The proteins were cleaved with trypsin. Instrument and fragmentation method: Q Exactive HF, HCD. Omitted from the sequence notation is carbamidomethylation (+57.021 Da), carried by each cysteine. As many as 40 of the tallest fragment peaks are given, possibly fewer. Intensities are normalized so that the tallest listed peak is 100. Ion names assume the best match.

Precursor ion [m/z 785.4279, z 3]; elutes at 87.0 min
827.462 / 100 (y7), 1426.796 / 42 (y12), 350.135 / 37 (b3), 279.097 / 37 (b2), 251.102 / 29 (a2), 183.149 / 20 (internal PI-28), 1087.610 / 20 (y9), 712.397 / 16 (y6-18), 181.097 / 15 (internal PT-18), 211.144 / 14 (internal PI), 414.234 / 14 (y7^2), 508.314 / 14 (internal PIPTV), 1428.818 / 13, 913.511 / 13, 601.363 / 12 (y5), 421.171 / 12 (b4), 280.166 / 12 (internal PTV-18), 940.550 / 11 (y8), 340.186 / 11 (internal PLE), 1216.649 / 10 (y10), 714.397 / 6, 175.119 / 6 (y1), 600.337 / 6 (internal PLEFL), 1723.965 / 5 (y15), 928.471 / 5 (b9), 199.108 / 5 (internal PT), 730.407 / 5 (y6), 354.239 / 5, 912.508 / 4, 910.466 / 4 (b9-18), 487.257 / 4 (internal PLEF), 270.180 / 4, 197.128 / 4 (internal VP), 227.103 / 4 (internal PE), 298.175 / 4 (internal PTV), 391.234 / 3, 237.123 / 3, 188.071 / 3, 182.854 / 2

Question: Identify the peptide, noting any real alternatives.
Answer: DYAAPIPTVPLEFLPEEIALR 99%